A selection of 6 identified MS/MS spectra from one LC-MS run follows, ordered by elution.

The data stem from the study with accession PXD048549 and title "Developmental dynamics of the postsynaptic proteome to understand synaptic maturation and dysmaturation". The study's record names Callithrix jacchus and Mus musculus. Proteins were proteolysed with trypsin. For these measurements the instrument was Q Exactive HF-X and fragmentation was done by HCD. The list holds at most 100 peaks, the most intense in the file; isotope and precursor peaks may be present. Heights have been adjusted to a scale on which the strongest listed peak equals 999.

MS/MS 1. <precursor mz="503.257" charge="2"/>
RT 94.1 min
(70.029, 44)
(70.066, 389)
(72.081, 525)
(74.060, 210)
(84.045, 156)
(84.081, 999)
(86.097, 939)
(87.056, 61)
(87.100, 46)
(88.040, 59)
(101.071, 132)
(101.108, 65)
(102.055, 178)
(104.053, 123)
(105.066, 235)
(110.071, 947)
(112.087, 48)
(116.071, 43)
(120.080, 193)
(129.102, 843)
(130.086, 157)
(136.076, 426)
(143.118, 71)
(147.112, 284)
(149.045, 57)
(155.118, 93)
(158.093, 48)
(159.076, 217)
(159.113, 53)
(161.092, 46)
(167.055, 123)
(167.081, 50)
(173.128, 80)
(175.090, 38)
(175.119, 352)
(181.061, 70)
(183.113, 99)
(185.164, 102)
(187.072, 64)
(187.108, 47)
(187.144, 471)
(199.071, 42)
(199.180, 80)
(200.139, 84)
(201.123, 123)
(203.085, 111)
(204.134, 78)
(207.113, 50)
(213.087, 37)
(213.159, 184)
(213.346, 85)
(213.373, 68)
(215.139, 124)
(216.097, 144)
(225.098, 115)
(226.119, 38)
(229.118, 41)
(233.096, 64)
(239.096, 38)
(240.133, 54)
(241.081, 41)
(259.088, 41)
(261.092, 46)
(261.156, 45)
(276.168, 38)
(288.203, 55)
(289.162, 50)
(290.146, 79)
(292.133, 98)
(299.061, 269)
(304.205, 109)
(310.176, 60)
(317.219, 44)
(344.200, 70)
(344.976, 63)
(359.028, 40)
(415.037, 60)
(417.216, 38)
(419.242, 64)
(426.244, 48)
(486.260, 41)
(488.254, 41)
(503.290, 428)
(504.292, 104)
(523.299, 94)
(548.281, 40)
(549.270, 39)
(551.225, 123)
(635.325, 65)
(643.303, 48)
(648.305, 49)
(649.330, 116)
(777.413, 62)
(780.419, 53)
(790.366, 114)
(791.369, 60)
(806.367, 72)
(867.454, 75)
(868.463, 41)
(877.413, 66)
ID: KAYADFYK
Estimated probability: 0.90
Monoisotopic mass: 1004.4967 Da
Bonds covered: 6 of 7
Stretches of unproven order: A4-D5
Labelled peaks: 147.112 = y1, 310.176 = y2, 643.303 = y5, 806.367 = y6, 877.413 = y7, 200.139 = b2, 549.270 = b5, 129.102 = y1-H2O, 130.086 = y1-NH3, 183.113 = b2-NH3, 417.216 = b4-NH3, 101.108 = a1, 84.081 = K-NH3 immonium, 88.040 = D immonium, 120.080 = F immonium, 136.076 = Y immonium

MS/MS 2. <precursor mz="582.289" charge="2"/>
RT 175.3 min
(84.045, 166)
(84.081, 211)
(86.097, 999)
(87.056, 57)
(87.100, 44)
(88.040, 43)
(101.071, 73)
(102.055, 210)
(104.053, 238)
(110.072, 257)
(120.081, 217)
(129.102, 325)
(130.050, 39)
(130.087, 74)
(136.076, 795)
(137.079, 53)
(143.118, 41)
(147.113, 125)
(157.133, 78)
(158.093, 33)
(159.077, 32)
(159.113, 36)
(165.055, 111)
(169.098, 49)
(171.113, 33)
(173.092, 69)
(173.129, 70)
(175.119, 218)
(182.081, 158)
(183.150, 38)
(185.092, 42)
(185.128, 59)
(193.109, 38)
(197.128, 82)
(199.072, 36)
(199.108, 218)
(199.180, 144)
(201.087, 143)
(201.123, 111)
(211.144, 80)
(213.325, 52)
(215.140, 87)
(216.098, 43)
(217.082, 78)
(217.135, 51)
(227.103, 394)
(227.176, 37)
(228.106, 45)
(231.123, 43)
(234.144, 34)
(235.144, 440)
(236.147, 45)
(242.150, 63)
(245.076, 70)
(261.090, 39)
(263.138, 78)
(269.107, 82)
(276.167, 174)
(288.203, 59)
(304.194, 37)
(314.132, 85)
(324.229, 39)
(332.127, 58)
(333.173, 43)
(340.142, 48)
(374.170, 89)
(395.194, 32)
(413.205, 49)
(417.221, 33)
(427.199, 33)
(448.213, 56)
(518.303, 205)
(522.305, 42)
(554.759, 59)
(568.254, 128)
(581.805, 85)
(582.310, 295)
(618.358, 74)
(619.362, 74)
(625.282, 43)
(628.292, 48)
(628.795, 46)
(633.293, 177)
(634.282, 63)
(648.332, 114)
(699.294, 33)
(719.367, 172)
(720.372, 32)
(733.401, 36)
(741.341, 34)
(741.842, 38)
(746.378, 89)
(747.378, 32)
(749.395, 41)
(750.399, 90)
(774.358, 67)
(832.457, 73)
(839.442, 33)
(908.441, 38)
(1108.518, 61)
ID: EAMLASLGDTR
Estimated probability: 0.99
Monoisotopic mass: 1162.5652 Da
Bonds covered: 7 of 10
From protein: Adenylate kinase isoenzyme 5 (AK5, A0A5F4VS34)
Location: 449-459
Stretches of unproven order: E1-A2, S6-L7, G8-D9
Labelled peaks: 175.119 = y1, 276.167 = y2, 448.213 = y4, 648.332 = y6, 719.367 = y7, 832.457 = y8, 201.087 = b2, 332.127 = b3, 158.093 = y1-NH3, 374.170 = y3-NH3, 427.199 = b4-H2O, 102.055 = a1, 173.092 = a2, 84.045 = E-H2O immonium, 86.097 = L/I immonium, 88.040 = D immonium, 104.053 = M immonium, 87.100 = L/I immonium isotope, 720.372 = y7 isotope

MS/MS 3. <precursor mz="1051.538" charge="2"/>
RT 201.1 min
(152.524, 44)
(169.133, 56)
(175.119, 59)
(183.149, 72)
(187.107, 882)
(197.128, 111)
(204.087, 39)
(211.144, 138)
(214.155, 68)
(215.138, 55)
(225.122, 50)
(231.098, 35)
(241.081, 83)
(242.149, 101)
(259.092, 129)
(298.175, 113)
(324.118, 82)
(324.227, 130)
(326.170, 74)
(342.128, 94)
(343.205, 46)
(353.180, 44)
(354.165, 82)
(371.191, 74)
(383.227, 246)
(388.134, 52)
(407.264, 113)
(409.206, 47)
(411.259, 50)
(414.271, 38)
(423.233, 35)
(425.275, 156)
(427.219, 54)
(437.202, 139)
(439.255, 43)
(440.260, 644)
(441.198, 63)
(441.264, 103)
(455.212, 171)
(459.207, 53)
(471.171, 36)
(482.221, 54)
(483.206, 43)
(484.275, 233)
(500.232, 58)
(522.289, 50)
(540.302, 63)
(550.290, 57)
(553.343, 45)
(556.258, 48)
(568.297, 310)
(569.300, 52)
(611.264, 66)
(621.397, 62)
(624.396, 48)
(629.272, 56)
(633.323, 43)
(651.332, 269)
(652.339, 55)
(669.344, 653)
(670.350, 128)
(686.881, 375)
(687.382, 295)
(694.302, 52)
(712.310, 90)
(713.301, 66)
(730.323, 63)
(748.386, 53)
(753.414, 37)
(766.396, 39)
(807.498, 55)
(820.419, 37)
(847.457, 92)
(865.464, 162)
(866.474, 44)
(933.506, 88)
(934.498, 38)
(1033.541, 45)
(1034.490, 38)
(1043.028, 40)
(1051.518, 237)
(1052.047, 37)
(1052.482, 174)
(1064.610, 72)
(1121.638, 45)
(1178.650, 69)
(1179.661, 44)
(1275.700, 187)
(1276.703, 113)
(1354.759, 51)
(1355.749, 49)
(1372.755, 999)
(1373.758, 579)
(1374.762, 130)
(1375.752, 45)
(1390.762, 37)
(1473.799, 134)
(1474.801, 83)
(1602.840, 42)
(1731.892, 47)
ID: QLEEETPPGGPLTEALPPAR
Estimated probability: 0.99
Monoisotopic mass: 2101.0691 Da
Bonds covered: 14 of 19
From protein: NADH dehydrogenase [ubiquinone] 1 beta subcomplex subunit 9 (NDUFB9, F6S3Y1)
Location: 145-164
Stretches of unproven order: Q1-L2, P11-T13, E14-A15, P18-A19
Labelled peaks: 175.119 = y1, 343.205 = y3, 440.260 = y4, 553.343 = y5, 753.414 = y7, 1064.610 = y10, 1121.638 = y11, 1178.650 = y12, 1275.700 = y13, 1372.755 = y14, 686.881 = y14(2+), 1473.799 = y15, 1602.840 = y16, 1731.892 = y17, 242.149 = b2, 371.191 = b3, 500.232 = b4, 629.272 = b5, 730.323 = b6, 423.233 = y4-NH3, 1354.759 = y14-H2O, 225.122 = b2-NH3, 353.180 = b3-H2O, 354.165 = b3-NH3, 482.221 = b4-H2O, 483.206 = b4-NH3, 611.264 = b5-H2O, 712.310 = b6-H2O, 713.301 = b6-NH3, 214.155 = a2, 388.134 = int. EEE, 441.264 = y4 isotope, 687.382 = y14(2+) isotope, 1179.661 = y12 isotope, 1276.703 = y13 isotope, 1373.758 = y14 isotope, 1374.762 = y14 2nd isotope, 1474.801 = y15 isotope

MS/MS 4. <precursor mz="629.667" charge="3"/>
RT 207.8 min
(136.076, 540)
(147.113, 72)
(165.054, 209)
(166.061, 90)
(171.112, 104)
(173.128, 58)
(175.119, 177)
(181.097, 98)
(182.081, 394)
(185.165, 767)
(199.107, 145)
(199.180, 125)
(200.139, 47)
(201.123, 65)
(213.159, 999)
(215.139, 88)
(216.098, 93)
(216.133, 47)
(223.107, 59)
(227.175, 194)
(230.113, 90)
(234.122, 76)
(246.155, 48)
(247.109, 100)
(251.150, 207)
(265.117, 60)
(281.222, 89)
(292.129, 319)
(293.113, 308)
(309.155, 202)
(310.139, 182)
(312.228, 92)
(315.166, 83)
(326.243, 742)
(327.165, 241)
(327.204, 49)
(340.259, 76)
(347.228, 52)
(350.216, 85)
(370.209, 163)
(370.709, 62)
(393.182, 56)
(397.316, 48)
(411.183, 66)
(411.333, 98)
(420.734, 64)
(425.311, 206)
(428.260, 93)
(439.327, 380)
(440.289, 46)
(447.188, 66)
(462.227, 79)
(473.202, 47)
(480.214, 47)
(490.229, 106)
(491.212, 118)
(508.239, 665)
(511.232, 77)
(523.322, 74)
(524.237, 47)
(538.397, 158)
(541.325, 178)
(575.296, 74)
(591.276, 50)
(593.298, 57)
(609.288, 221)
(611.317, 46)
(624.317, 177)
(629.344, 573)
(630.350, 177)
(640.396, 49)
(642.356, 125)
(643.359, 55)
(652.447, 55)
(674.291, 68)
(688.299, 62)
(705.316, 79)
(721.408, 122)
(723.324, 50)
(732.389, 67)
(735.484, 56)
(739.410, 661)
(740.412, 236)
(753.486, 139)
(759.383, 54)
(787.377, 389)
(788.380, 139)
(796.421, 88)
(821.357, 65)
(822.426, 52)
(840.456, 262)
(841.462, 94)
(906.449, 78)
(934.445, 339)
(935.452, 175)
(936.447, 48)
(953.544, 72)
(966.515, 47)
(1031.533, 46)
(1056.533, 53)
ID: IHVC[Carboxymethyl]LYFITPTGHSLK
Estimated probability: 0.99
Monoisotopic mass: 1885.9760 Da
Bonds covered: 11 of 15
Stretches of unproven order: I1-H2, T11-H13, S14-L15
Labelled peaks: 147.113 = y1, 347.228 = y3, 642.356 = y6, 739.410 = y7, 370.209 = y7(2+), 840.456 = y8, 420.734 = y8(2+), 953.544 = y9, 251.150 = b2, 350.216 = b3, 511.232 = b4, 624.317 = b5, 787.377 = b6, 934.445 = b7, 759.383 = a6, 906.449 = a7, 136.076 = Y immonium, 370.709 = y7(2+) isotope, 643.359 = y6 isotope, 740.412 = y7 isotope, 788.380 = b6 isotope, 841.462 = y8 isotope, 935.452 = b7 isotope

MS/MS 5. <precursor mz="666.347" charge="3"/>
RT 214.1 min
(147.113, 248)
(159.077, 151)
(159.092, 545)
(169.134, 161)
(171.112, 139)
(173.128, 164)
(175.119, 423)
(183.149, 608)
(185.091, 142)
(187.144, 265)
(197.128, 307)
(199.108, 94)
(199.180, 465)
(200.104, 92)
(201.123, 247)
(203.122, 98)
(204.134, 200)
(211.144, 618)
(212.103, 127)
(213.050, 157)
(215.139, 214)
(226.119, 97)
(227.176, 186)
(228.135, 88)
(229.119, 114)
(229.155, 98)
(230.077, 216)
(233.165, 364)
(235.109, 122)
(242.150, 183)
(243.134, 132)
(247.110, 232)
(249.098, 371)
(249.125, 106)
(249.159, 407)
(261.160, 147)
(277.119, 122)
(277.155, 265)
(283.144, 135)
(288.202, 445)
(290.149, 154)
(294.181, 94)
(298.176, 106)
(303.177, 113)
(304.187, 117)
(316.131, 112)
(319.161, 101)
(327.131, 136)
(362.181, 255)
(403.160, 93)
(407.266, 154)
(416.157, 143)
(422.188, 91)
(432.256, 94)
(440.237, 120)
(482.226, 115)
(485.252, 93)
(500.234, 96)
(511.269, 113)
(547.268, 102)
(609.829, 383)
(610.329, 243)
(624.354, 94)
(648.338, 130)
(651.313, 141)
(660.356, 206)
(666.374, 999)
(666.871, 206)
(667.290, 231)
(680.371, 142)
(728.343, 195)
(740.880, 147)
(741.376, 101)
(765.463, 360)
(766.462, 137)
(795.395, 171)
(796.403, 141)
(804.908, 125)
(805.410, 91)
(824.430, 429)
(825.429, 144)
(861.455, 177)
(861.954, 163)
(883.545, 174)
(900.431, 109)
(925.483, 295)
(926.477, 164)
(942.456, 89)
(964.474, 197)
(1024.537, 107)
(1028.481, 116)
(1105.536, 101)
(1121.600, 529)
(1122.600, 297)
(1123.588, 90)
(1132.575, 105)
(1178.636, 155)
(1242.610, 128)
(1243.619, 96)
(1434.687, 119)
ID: ILDNWITIQEM[Oxidation]LAHGAR
Estimated probability: 0.99
Monoisotopic mass: 1996.0200 Da
Bonds covered: 10 of 16
Stretches of unproven order: D3-I6, T7-I8, E10-M11, G15-A16
Labelled peaks: 175.119 = y1, 303.177 = y3, 440.237 = y4, 511.269 = y5, 624.354 = y6, 900.431 = y8, 1028.481 = y9, 1242.610 = y11, 942.456 = y16(2+), 227.176 = b2, 212.103 = y4-NH3(2+), 1123.588 = y10-H2O, 199.180 = a2, 660.356 = precursor-H2O(3+), 159.092 = W immonium, 1243.619 = y11 isotope

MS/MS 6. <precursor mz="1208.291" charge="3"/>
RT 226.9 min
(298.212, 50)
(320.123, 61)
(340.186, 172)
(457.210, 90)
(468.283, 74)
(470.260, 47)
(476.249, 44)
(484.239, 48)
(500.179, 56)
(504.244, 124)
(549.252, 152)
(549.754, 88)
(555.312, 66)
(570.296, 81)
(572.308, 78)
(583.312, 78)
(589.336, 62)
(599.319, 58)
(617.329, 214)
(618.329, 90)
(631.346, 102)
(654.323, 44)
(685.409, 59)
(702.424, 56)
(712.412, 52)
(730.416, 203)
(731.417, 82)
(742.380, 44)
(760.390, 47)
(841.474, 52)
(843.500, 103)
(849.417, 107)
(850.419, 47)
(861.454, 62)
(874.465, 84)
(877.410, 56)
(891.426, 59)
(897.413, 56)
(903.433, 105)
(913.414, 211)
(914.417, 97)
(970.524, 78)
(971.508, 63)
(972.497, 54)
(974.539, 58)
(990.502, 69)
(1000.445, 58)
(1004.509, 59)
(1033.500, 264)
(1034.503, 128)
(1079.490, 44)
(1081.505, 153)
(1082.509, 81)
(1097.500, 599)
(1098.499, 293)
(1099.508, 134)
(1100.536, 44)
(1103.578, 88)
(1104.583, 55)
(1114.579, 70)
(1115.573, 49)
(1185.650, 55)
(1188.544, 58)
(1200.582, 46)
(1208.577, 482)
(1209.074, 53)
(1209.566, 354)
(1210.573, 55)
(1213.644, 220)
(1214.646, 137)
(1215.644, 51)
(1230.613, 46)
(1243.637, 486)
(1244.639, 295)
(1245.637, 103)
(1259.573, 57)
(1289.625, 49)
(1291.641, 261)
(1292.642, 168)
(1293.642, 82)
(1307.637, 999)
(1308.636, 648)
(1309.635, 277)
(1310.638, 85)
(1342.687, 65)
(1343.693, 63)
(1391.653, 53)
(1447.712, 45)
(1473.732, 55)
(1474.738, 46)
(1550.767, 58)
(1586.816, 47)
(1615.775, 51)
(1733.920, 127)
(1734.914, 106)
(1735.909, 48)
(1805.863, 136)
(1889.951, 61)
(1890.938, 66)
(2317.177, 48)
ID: LIFGDALLMEPLEKYPLESGVPLPSPMDLM[Oxidation]YK
Estimated probability: 0.95
Monoisotopic mass: 3621.8424 Da
Bonds covered: 13 of 31
Stretches of unproven order: L1-A6, P11-Y15, P16-E18, S19-V21, P22-L23, P26-D28, M30-K32
Labelled peaks: 457.210 = y3, 570.296 = y4, 913.414 = y7, 1000.445 = y8, 1097.500 = y9, 549.252 = y9(2+), 1307.637 = y11, 654.323 = y11(2+), 1550.767 = y14, 1889.951 = y17, 617.329 = b6, 730.416 = b7, 843.500 = b8, 974.539 = b9, 1103.578 = b10, 1733.920 = b15, 849.417 = y7-CH4SO, 1033.500 = y9-CH4SO, 1079.490 = y9-H2O, 1243.637 = y11-CH4SO, 1289.625 = y11-H2O, 599.319 = b6-H2O, 712.412 = b7-H2O, 589.336 = a6, 298.212 = int. ALL, 320.123 = int. FGD, 340.186 = int. EPL, 468.283 = int. PLEK, 484.239 = int. PLESG, 583.312 = int. PLESGV, 631.346 = int. PLEKY, 549.754 = y9(2+) isotope, 618.329 = b6 isotope, 731.417 = b7 isotope, 850.419 = y7-CH4SO isotope, 914.417 = y7 isotope, 1034.503 = y9-CH4SO isotope, 1098.499 = y9 isotope, 1099.508 = y9 2nd isotope, 1104.583 = b10 isotope, 1244.639 = y11-CH4SO isotope, 1245.637 = y11-CH4SO 2nd isotope, 1308.636 = y11 isotope, 1309.635 = y11 2nd isotope, 1310.638 = y11 3rd isotope, 1734.914 = b15 isotope, 1735.909 = b15 2nd isotope